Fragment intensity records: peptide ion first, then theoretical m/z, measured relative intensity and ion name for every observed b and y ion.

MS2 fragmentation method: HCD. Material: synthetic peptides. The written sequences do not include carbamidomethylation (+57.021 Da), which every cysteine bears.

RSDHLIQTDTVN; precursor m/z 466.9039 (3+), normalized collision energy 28
1. 133.061 <100%> y(1)
2. 533.767 <66%> b(9)(2+)
3. 584.291 <49%> b(10)(2+)
4. 425.730 <34%> b(7)(2+)
5. 722.394 <23%> b(6)
6. 609.310 <14%> b(5)
7. 476.254 <12%> b(8)(2+)
8. 850.453 <8%> b(7)
9. 496.226 <7%> b(4)
10. 305.159 <5%> b(5)(2+)
11. 361.701 <5%> b(6)(2+)
12. 232.129 <4%> y(2)
13. 359.167 <4%> b(3)
14. 633.826 <3%> b(11)(2+)
15. 1167.575 <2%> b(10)
16. 1066.528 <2%> b(9)
17. 951.501 <1%> b(8)
18. 248.617 <1%> b(4)(2+)

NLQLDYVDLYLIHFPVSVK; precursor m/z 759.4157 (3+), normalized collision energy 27
1. 904.485 <100%> y(15)(2+)
2. 961.027 <81%> y(16)(2+)
3. 1025.056 <81%> y(17)(2+)
4. 356.193 <42%> b(3)
5. 765.440 <38%> y(13)(2+)
6. 228.134 <36%> b(2)
7. 813.462 <36%> y(7)
8. 529.334 <35%> y(5)
9. 715.906 <27%> y(12)(2+)
10. 846.972 <26%> y(14)(2+)
11. 1202.693 <25%> y(10)
12. 676.403 <25%> y(6)
13. 147.113 <22%> y(1)
14. 1430.804 <20%> y(12)
15. 1039.630 <17%> y(9)
16. 333.213 <12%> y(3)

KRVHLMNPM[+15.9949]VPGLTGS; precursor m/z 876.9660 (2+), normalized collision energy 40
1. 879.498 <100%> b(7)
2. 531.277 <99%> y(6)
3. 488.779 <65%> b(8)(2+)
4. 562.297 <36%> b(9)(2+)
5. 765.455 <35%> b(6)
6. 634.415 <24%> b(5)
7. 521.331 <17%> b(4)
8. 264.119 <16%> y(3)
9. 976.551 <15%> b(8)
10. 285.203 <15%> b(2)
11. 163.071 <11%> y(2)
12. 106.050 <9%> y(1)
13. 1123.586 <9%> b(9)
14. 384.272 <9%> b(3)
15. 1222.655 <8%> b(10)
16. 630.346 <7%> y(7)
17. 434.225 <7%> y(5)
18. 377.203 <5%> y(4)